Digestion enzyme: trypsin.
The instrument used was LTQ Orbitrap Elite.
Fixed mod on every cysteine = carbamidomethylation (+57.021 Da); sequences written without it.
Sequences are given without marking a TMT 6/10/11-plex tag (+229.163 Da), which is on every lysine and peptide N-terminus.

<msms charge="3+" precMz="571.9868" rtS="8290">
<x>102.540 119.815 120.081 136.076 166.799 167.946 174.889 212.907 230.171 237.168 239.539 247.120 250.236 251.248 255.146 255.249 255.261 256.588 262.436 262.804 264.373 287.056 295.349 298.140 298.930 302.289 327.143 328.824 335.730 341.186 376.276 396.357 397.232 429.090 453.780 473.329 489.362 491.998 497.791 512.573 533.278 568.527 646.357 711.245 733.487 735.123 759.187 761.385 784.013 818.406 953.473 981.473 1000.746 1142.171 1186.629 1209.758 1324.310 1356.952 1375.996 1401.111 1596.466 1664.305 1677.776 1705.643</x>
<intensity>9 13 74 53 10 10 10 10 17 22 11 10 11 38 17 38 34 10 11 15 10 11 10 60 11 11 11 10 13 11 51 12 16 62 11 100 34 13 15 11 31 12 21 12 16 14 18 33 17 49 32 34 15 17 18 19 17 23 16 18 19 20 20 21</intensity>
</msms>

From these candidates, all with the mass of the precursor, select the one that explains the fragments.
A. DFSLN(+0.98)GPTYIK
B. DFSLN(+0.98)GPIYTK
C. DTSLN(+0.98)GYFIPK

Candidate C.

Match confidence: very high
Fragment assignments:
376.276: y1
473.329: y2
237.168: y2 2+
733.487: y4
533.278: b3
646.357: b4
761.385: b5
818.406: b6
981.473: b7
953.473: a7
120.081: immonium F
136.076: immonium Y
230.171: tag ion